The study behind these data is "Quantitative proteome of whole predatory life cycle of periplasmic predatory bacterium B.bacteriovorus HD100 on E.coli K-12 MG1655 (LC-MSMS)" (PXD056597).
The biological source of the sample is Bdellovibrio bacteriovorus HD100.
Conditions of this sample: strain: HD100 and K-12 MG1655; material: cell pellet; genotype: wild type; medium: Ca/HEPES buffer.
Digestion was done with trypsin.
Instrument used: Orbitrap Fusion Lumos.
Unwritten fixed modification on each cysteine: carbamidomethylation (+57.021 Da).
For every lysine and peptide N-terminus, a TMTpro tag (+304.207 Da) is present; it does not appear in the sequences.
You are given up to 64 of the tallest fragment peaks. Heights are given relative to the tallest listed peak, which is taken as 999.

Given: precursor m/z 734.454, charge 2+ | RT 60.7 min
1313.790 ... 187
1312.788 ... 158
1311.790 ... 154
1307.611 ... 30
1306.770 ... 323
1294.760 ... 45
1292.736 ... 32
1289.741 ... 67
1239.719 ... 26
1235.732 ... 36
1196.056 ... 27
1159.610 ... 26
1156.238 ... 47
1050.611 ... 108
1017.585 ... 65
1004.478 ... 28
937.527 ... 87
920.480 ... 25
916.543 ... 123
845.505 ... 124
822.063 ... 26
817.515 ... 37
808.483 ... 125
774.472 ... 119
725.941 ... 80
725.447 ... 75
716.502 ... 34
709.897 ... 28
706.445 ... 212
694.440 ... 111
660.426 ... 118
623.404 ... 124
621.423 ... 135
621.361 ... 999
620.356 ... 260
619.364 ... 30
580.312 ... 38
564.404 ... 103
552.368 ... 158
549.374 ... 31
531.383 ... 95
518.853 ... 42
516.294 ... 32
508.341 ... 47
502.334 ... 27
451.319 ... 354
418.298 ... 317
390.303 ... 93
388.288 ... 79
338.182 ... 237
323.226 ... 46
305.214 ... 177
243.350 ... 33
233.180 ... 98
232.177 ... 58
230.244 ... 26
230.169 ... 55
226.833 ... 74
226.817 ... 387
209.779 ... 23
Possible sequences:
* LLENAATK 99%
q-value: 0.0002
From protein: Probable phosphoglycerate mutase (Bd1254, Q6MNJ9)
Position in protein: 95-102
Organism: Bdellovibrio bacteriovorus
Fragment assignments: whole tag (305.214) | a1+ (390.303) | b1+ (418.298) | y1+ (451.319) | b2+ (531.383) | y2+ (552.368) | y3+ (623.404) | b3+ (660.426) | y4+ (694.440) | precursor-H2O++ (725.447) | precursor-NH3++ (725.941) | b4+ (774.472) | y5+ (808.483) | a5+ (817.515) | b5+ (845.505) | b6+ (916.543) | y6+ (937.527) | b7+ (1017.585) | y7+ (1050.611)